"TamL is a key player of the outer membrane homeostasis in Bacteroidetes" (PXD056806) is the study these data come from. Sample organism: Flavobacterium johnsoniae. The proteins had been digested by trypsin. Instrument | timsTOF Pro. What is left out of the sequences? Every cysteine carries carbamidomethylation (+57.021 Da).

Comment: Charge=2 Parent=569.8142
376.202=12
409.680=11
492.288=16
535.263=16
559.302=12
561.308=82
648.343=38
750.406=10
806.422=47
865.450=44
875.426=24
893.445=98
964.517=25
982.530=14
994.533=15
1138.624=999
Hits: {"RNYTITGSVK": 0.99}
Modified residues: none
Calculated monoisotopic mass: 1137.6142 Da
Cleavages seen: 5 of 9
Organism: Flavobacterium johnsoniae
Neutral mass: 1137.614 Da
Interpreted peaks:
535.263	b4
561.308	prec-NH3++
648.343	b5
806.422	b7
865.450	a8
875.426	b8-H2O
893.445	b8
964.517	y9-H2O
982.530	y9
1138.624	prec